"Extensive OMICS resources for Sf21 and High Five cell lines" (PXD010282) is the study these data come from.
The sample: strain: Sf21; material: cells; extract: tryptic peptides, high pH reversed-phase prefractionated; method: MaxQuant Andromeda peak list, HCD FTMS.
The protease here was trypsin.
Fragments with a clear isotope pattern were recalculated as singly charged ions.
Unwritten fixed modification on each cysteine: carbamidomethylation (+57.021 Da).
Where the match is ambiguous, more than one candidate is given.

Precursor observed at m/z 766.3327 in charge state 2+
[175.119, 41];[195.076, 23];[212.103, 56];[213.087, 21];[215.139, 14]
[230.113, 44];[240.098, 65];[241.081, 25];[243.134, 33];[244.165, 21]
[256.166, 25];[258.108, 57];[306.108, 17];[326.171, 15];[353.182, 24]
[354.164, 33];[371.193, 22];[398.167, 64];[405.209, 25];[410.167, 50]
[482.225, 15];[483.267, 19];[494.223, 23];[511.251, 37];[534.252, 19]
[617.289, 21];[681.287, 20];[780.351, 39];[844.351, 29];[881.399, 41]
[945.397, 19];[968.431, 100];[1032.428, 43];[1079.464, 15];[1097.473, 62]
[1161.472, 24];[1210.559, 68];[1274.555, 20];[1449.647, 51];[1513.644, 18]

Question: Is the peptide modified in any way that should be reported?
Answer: Yes. Modification(s): oxidation on M8.

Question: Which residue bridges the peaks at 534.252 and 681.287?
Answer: Subtraction gives 147.035, which matches the residue mass of methionine (M) with oxidation (147.035).

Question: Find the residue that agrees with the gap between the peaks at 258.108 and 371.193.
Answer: Between the peaks lies a gap of 113.085, matching leucine or isoleucine (L/I), for which the residue mass is 113.084.

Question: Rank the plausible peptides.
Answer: QELESTYM(+15.99)ETER [very high, 99%]

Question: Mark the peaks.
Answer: 175.12 -> y1, 230.11 -> a2, 240.10 -> b2-18, 241.08 -> b2-17, 258.11 -> b2, 353.18 -> b3-18, 354.16 -> b3-17, 371.19 -> b3, 405.21 -> y3, 482.23 -> b4-18, 534.25 -> y4, 617.29 -> y5-64, 681.29 -> y5, 780.35 -> y6-64, 844.35 -> y6, 881.40 -> y7-64, 945.40 -> y7, 968.43 -> y8-64, 1032.43 -> y8, 1097.47 -> y9-64, 1161.47 -> y9, 1210.56 -> y10-64, 1274.56 -> y10

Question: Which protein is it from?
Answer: SFRICE_014851 (SFRICE_014851, A0A2H1WN04, Spodoptera frugiperda), residues 504 to 515.

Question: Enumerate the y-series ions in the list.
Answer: y1, y3, y4, y5, y6, y7, y8, y9 and y10.